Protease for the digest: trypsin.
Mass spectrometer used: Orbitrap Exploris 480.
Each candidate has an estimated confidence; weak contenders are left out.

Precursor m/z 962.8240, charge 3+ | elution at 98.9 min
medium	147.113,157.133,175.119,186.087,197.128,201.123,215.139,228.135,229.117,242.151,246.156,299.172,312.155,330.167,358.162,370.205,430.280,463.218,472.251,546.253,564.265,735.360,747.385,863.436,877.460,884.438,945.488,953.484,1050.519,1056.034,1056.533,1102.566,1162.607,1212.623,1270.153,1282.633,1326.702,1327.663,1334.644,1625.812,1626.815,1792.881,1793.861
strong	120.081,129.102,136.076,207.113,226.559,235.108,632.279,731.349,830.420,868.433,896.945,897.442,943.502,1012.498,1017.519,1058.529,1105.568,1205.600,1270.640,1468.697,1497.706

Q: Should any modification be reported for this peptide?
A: Yes; carbamidomethylation on C20.

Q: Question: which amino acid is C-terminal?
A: R = arginine.

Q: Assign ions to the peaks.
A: 120.081 [Imm-F], 136.076 [Imm-Y], 175.119 [y1], 197.128 [internal TI-H2O], 201.123 [internal ID-CO], 207.113 [a2], 215.139 [internal TI], 229.117 [internal ID], 235.108 [b2], 246.156 [y2], 312.155 [internal IDT-H2O], 330.167 [internal IDT], 358.162 [internal VEE], 463.218 [b4], 472.251 [y4], 546.253 [b5-H2O], 564.265 [b5], 632.279 [y5], 731.349 [y6], 830.420 [y7], 868.433 [y14-H2O²⁺], 877.460 [y14²⁺], 943.502 [y8], 1056.034 [y17²⁺], 1056.533 [y17²⁺ 13C], 1058.529 [y9], 1105.568 [y18²⁺], 1205.600 [y10], 1212.623 [y20²⁺], 1270.153 [y21²⁺], 1326.702 [y22²⁺], 1334.644 [y11], 1497.706 [y12], 1625.812 [y13], 1626.815 [y13 13C]

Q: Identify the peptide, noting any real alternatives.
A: YAIDTIVEEVKKYEFDLVVC(cam)PEAR [99%]
Apparently also in the isolation window: AIGAGLAMGIGAIGPGIGEGNVGAHAMDAIAR, 3+, precursor 963.50. Ions: 242.151 [b3], 430.280 [y4], 747.385 [y7], 884.438 [y8], 1012.498 [y10], 1282.633 [y13], 1468.697 [y15], 1792.881 [y19]